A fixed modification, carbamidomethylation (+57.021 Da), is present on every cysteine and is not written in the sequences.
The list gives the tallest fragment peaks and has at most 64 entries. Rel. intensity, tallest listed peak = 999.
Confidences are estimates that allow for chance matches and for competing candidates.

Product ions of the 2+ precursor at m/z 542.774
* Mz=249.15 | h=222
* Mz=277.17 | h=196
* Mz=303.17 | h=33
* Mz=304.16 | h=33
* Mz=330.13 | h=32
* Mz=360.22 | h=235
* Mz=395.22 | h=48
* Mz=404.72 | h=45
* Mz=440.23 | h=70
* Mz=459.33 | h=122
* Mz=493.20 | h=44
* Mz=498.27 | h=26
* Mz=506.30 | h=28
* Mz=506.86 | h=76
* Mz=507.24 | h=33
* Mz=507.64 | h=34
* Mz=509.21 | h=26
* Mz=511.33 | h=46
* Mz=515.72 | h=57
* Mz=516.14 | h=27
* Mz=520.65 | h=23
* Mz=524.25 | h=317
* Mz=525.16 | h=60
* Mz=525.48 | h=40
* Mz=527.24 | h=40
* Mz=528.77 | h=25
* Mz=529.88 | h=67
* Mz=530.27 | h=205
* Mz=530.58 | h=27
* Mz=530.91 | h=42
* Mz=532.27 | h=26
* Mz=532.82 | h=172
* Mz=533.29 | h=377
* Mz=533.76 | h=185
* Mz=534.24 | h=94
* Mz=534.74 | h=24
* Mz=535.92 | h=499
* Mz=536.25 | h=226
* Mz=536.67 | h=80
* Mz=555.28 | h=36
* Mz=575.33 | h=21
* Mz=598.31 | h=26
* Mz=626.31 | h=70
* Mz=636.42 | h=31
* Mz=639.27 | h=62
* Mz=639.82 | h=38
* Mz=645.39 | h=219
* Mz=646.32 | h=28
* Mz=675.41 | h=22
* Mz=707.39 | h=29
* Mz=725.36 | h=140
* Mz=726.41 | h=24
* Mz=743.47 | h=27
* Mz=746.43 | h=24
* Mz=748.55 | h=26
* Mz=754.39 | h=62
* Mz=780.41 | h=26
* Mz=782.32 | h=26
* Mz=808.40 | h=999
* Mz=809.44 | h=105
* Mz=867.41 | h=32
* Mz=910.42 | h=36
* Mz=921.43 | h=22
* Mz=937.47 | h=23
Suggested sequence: YLYDAVGQR
Estimated confidence: confident
Theoretical neutral mass: 1083.5349 Da
Intensity explained: 54%
Neutral mass: 1083.533 Da
Residues the ladder does not order: none
Annotated peaks:
y(7): 808.40
p-H2O++: 533.29
y(3): 360.22
a(2): 249.15
y(6): 645.39
y(5): 530.27
b(2): 277.17
b(6): 725.36
y(4): 459.33
y(7) iso1: 809.44
b(3): 440.23
b(5): 626.31
a(7): 754.39
a(4): 527.24
b(4): 555.28
b(8): 910.42
y(2): 303.17
b(6)-H2O: 707.39
y(6) iso1: 646.32
b(7): 782.32
a(5): 598.31
b(6) iso1: 726.41
y(8): 921.43

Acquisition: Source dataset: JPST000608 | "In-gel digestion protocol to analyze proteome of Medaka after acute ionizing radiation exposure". Proteolysis: trypsin. Fragment m/z values are accurate only to about 0.5.